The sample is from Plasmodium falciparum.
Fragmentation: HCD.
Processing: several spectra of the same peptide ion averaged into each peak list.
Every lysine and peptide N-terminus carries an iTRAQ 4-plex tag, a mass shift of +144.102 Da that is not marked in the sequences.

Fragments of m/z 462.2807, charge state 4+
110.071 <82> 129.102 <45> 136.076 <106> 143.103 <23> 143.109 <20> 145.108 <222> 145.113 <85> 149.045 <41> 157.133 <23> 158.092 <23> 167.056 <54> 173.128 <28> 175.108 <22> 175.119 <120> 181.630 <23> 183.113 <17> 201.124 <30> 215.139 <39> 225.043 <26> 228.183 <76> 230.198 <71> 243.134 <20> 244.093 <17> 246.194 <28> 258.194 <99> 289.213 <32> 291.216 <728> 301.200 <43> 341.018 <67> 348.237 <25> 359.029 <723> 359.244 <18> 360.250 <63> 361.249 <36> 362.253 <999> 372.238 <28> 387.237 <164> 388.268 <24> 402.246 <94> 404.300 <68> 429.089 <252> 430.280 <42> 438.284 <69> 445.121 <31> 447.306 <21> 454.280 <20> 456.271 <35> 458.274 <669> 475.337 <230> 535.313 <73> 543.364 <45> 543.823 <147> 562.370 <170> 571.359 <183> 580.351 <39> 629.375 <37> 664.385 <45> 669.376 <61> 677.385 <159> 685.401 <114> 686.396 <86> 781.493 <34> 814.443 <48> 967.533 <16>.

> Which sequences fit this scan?
IEALNEKTPSLAK (prob. 99%)

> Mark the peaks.
362.253	y2
291.216	y1
458.274	b3
475.337	y3
145.108	whole tag
571.359	b4
562.370	y4
387.237	b2
677.385	b10-18^2+
543.823	b7^2+
685.401	b5
258.194	b1
402.246	EK internal
686.396	b10^2+
535.313	b7-17^2+
230.198	a1
814.443	b6
543.364	a4
430.280	a3
629.375	y9-18^2+
201.124	SL internal
173.128	SL-28 internal
181.630	y2^2+
359.244	a2
183.113	SL-18 internal
244.093	NE internal

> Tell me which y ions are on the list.
y1, y2, y3 and y4.